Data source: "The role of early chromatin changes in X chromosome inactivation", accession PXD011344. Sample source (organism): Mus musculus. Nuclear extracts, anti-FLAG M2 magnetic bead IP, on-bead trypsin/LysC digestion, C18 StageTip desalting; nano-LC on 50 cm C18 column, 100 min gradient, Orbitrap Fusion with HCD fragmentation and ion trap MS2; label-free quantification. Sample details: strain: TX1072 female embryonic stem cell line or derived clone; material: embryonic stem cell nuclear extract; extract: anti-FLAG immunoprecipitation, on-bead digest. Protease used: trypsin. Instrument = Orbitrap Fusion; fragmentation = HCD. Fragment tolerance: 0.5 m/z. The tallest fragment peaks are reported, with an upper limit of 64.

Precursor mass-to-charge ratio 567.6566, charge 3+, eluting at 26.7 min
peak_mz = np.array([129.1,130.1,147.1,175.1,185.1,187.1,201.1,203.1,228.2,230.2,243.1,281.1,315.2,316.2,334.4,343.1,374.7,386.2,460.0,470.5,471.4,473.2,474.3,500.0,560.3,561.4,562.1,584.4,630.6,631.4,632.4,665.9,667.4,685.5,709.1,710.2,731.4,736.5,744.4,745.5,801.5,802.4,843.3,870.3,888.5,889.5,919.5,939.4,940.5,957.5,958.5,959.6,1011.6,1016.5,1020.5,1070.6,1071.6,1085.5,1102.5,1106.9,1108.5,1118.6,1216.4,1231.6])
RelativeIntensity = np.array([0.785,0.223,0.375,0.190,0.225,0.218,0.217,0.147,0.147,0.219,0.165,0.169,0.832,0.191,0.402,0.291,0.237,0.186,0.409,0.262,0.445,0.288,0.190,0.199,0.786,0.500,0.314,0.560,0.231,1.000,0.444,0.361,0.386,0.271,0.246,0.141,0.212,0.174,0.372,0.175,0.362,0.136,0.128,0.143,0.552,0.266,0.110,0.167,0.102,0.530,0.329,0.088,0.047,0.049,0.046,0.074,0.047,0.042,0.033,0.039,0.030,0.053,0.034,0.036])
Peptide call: KAASLLTQSGLASSAPAK
Match confidence: 0.99
Molecular formula: C73H129N21O25
Calculated monoisotopic mass: 1699.9468 Da
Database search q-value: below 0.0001
From protein: Ribosomal L1 domain-containing protein 1 (Rsl1d1, Q3TLJ3)
Position in protein: 308-325
Measured neutral mass: 1699.948 Da
Assigned peaks: y1 = 147.1, y3 = 315.2, y4 = 386.2, y5 = 473.2, y6 = 560.3, y7 = 631.4, y8 = 744.4, y9 = 801.5, y10 = 888.5, y11 = 1016.5, b5 = 471.4, b6 = 584.4, b7 = 685.5, b7^2 = 343.1, b10 = 957.5, b11 = 1070.6, y1-18 = 129.1, y2-17 = 201.1, y11-18^2 = 500.0, b7-18 = 667.4, a3 = 243.1, y7+i = 632.4, y8+i = 745.5, y9+i = 802.4, y10+i = 889.5, b10+i = 958.5, b11+i = 1071.6